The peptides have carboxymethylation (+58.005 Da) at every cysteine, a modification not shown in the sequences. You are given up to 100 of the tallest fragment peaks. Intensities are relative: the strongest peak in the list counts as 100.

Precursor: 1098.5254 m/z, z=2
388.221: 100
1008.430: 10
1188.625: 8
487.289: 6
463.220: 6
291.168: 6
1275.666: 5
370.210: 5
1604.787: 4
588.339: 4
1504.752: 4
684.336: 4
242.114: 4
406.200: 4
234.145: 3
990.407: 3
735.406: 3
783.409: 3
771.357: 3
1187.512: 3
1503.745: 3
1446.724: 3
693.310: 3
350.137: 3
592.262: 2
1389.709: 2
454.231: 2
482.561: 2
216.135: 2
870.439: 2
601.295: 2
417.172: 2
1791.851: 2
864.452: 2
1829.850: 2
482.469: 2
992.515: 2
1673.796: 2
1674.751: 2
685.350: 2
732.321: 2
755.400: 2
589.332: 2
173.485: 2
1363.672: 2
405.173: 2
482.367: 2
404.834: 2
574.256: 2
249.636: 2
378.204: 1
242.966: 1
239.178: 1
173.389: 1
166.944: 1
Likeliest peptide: (+27.99)-ITYGETGGNSPVQEFTVPGSK
Est. probability: 75%
Runners-up: IT(+27.99)YGETGGNSPVQEFTVPGSK - 15%
Source protein: Fibronectin (Fn1, P11276)
Protein positions: 1570-1590
Species: Mus musculus
Measured neutral mass: 2195.036 Da
Ion assignments for the first candidate: y4 = 388.221; b10 = 1008.430; y11 = 1188.625; y5 = 487.289; b4 = 463.220; y3 = 291.168; y12 = 1275.666; y4-H2O = 370.210; y16 = 1604.787; y6 = 588.339; y15 13C = 1504.752; int PGS = 242.114; b3 = 406.200; y2 = 234.145; b10-H2O = 990.407; y7 = 735.406; b12-NH3 = 1187.512; y15 = 1503.745; y14 = 1446.724; b6 = 693.310; int YGE = 350.137; b5 = 592.262; y13 = 1389.709; int PVQE = 454.231; y2-H2O = 216.135; int PVQEF = 601.295; y8 = 864.452; y9 = 992.515; b7-H2O = 732.321; b5-H2O = 574.256; a3 = 378.204

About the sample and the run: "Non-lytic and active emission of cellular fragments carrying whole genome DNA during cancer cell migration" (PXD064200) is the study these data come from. Taxonomy: Mus musculus. The peptides result from digestion with trypsin. Analysis was carried out on Orbitrap Fusion.